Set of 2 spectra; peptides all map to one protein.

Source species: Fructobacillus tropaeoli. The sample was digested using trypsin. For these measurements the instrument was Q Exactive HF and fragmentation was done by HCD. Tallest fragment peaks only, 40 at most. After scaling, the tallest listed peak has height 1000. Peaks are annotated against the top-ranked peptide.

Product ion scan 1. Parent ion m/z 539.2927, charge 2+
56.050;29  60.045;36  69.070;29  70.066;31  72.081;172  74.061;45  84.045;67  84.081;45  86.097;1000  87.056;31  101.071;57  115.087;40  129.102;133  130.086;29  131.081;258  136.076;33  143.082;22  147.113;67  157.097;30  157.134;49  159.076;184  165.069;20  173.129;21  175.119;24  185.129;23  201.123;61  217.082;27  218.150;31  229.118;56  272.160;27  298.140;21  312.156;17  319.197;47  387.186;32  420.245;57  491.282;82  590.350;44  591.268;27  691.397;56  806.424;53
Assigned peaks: a1 = 60.045, imm. V = 72.081, imm. T = 74.061, imm. K-NH3 = 84.081, imm. L/I = 86.097, y1-H2O = 129.102, y1-NH3 = 130.086, a2 = 131.081, y1 = 147.113, int. AI-CO = 157.134, b2 = 159.076, int. AI = 185.129, y2-NH3 = 201.123, int. DT = 217.082, y2 = 218.150, int. ID = 229.118, b3 = 272.160, y3 = 319.197, b4 = 387.186, y4 = 420.245, y5 = 491.282, y6 = 590.350, y7 = 691.397, y8 = 806.424
Putative peptide: SAIDTVATTAK
Conf.: 99%
Lower-ranked matches: nothing close

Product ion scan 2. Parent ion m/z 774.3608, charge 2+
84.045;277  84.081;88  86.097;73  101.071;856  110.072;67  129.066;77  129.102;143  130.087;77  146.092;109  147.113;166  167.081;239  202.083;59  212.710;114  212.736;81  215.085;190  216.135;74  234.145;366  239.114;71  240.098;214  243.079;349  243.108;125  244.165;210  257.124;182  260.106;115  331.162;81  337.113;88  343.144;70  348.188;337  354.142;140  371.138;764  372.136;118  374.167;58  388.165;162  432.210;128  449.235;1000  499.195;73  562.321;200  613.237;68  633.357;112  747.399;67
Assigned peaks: a1 = 84.045, imm. K-NH3 = 84.081, imm. L/I = 86.097, imm. Q = 101.071, y1-H2O = 129.102, y1-NH3 = 130.087, y1 = 147.113, int. NS = 202.083, a2 = 215.085, y2-H2O = 216.135, y2 = 234.145, b2 = 243.079, int. QN = 243.108, int. QQ = 257.124, int. MQ = 260.106, y3-NH3 = 331.162, a3 = 343.144, y3 = 348.188, b3 = 371.138, int. STNA = 374.167, int. MQQ = 388.165, y4-NH3 = 432.210, y4 = 449.235, b4 = 499.195, y5 = 562.321, b5 = 613.237, y6 = 633.357, y7 = 747.399
Putative peptide: [Gln->pyro-Glu]-QMQQNSTNAITNSK
Conf.: 99%
Lower-ranked matches: nothing close

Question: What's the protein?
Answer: Extracellular matrix binding protein (FTRO_0010710, A0A3F3H5N4).

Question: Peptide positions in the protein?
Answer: QMQQNSTNAITNSK (149-162), SAIDTVATTAK (329-339).

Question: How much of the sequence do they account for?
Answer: That is 25 of 507 residues, so 5%.